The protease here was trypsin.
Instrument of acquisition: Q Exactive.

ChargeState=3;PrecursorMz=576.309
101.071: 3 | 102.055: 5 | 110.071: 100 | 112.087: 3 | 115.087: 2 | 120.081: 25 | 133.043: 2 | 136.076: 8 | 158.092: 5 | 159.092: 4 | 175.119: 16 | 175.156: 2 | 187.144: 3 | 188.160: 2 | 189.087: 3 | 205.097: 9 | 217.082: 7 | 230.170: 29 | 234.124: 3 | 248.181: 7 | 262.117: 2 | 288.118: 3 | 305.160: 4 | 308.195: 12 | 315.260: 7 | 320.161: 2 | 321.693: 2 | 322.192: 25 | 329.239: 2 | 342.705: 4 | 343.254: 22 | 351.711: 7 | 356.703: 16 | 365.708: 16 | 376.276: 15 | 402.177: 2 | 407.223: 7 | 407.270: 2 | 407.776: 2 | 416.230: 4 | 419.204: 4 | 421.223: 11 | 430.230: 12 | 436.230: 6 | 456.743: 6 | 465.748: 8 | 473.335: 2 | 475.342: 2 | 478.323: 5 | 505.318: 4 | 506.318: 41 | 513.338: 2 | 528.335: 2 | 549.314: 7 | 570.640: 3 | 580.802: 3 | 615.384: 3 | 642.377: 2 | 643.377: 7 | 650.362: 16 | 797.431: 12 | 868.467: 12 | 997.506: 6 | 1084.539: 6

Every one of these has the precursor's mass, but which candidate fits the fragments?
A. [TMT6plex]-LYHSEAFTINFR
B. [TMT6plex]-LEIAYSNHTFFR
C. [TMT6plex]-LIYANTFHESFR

Best fit: A
For the b and y ions, the match counts are 14 for A, 3 for B and 3 for C.

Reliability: 0.99
Peaks accounted for: 175.119 y1 | 436.230 y3 | 549.314 y4 | 650.362 y5 | 797.431 y6 | 868.467 y7 | 997.506 y8 | 1084.539 y9 | 343.254 b1 | 506.318 b2 | 643.377 b3 | 365.708 b4^2 | 430.230 b5^2 | 465.748 b6^2 | 158.092 y1-NH3 | 305.160 y2-NH3 | 419.204 y3-NH3 | 356.703 b4-H2O^2 | 421.223 b5-H2O^2 | 456.743 b6-H2O^2 | 580.802 b8-H2O^2 | 315.260 a1 | 478.323 a2 | 615.384 a3 | 189.087 internal SE-CO | 217.082 internal SE | 234.124 internal NF-CO | 262.117 internal NF | 288.118 internal SEA | 320.161 internal AFT | 102.055 imm E | 110.071 imm H | 112.087 imm R-NH3 | 120.081 imm F | 136.076 imm Y | 230.170 cleaved tag